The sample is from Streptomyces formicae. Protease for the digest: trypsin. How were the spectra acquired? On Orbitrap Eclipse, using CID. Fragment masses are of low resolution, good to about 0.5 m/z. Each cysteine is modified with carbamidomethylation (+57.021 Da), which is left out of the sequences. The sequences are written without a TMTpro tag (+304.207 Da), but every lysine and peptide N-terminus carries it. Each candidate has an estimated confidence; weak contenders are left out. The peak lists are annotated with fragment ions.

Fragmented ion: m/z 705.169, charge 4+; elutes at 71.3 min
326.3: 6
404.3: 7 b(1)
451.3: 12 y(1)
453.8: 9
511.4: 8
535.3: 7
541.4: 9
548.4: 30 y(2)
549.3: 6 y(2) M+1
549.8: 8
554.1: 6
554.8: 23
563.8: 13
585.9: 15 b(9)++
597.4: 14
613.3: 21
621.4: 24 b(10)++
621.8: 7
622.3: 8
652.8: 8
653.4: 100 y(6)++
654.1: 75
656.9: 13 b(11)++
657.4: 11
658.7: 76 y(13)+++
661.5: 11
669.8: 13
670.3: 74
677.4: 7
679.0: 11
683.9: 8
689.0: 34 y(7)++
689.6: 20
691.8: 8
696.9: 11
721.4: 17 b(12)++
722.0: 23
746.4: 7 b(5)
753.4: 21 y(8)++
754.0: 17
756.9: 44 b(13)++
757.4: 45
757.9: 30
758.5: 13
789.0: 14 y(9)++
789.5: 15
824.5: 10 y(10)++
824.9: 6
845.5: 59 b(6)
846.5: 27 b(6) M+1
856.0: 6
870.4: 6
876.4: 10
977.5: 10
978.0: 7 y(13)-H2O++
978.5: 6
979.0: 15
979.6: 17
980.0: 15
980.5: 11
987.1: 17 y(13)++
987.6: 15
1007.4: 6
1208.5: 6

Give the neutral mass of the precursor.
Applying (m/z − 1.00728) × 4 yields 2816.647 Da.

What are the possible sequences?
  VAEAAVPEVAAEAPVEKPK [99%]